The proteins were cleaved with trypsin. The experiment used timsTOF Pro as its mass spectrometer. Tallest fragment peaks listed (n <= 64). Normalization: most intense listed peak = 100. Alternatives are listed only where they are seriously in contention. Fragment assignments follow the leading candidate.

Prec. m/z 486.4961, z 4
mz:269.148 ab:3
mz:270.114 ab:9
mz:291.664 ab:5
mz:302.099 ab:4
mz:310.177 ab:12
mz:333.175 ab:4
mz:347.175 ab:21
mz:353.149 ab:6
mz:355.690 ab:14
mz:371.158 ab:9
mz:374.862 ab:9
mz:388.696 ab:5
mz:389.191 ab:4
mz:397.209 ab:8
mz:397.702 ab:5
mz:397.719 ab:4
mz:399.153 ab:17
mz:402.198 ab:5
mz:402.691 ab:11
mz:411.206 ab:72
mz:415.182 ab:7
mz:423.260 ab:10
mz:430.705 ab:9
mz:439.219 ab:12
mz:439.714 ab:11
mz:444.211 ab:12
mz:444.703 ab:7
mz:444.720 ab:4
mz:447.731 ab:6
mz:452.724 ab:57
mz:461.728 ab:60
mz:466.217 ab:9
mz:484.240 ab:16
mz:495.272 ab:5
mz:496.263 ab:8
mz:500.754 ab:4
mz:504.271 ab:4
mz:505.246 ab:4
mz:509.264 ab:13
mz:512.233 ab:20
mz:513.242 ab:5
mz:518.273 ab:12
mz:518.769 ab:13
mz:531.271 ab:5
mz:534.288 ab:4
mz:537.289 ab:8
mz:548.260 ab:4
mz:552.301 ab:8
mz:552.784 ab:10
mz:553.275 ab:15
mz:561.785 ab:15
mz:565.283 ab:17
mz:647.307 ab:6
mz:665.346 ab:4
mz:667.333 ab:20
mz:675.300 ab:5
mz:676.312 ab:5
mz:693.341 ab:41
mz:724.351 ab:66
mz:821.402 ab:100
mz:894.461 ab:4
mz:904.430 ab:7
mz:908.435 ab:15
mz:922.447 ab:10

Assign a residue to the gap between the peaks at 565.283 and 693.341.
The gap is 128.058, which matches glutamine (Q), residue mass 128.059.

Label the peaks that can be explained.
internal GDE = 302.099 | y2 = 310.177 | b3-H2O = 333.175 | b6++ = 347.175 | b10+++ = 374.862 | internal PGDE = 399.153 | b7-H2O++ = 402.198 | b7-NH3++ = 402.691 | b7++ = 411.206 | internal GDEL = 415.182 | y3 = 423.260 | b8-H2O++ = 452.724 | b8++ = 461.728 | b4 = 466.217 | b9-H2O++ = 509.264 | internal PGDEL = 512.233 | b9++ = 518.273 | y4-H2O = 534.288 | a5 = 537.289 | b5-NH3 = 548.260 | y4 = 552.301 | b10-H2O++ = 552.784 | b10-NH3++ = 553.275 | b10++ = 561.785 | b5 = 565.283 | a6 = 665.346 | y5 = 667.333 | internal PGDELY = 675.300 | b6-NH3 = 676.312 | b6 = 693.341 | y6 = 724.351 | b7 = 821.402 | b8-H2O = 904.430 | y8 = 908.435 | b8 = 922.447

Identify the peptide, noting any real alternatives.
GHRDVQQTLSPGDELYK (prob. 99%)

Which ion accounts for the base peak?
The peak at m/z 821.402 is the ion b7, which here means the first 7 residues (GHRDVQQ), charge 1+.

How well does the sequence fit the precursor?
The error is +0.4 ppm relative to the theoretical m/z of 486.4959.